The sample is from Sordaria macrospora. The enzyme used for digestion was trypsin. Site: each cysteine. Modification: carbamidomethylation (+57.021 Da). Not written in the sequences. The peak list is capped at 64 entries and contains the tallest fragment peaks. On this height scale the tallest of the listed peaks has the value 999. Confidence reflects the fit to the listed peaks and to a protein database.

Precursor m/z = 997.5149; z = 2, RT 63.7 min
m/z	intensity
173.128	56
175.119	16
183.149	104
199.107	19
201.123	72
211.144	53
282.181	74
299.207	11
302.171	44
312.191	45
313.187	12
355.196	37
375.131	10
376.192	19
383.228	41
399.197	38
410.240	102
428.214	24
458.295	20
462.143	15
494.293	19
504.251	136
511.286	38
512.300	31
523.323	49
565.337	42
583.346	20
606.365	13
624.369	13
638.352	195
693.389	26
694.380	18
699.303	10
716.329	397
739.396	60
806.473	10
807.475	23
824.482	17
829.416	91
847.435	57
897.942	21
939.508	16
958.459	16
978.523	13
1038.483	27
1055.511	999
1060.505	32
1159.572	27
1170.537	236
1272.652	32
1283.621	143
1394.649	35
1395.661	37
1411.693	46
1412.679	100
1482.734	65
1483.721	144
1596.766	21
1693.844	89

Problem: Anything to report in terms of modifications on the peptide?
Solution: No, there is none to report.

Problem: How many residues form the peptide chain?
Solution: Peptide length = 18 residues.

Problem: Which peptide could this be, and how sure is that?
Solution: TVTPIAQLDPELPDQNSR (0.99)

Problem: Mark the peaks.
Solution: a2 at 173.128; y1 at 175.119; PI-CO internal at 183.149; TP internal at 199.107; b2 at 201.123; PI internal at 211.144; PIA internal at 282.181; b3 at 302.171; TPI internal at 312.191; IAQ internal at 313.187; y3 at 376.192; TPIA internal at 383.228; PIAQ internal at 410.240; AQLD internal at 428.214; b5-H2O at 494.293; y4 at 504.251; PIAQL internal at 523.323; b6-H2O at 565.337; b6 at 583.346; PIAQLD internal at 638.352; b7-H2O at 693.389; b7-NH3 at 694.380; y6-NH3 at 699.303; y6 at 716.329; b8-H2O at 806.473; b8 at 824.482; y7 at 829.416; b9 at 939.508; y8 at 958.459; y9-NH3 at 1038.483; y9 at 1055.511; y10 at 1170.537; y11 at 1283.621; y12-NH3 at 1394.649; y12-NH3 isotope at 1395.661; y12 at 1411.693; y13 at 1482.734

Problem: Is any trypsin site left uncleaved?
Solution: No.

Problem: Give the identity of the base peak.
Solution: The peak at m/z 1055.511 comes from y9, that is, the last 9 residues (PELPDQNSR), charge 1+.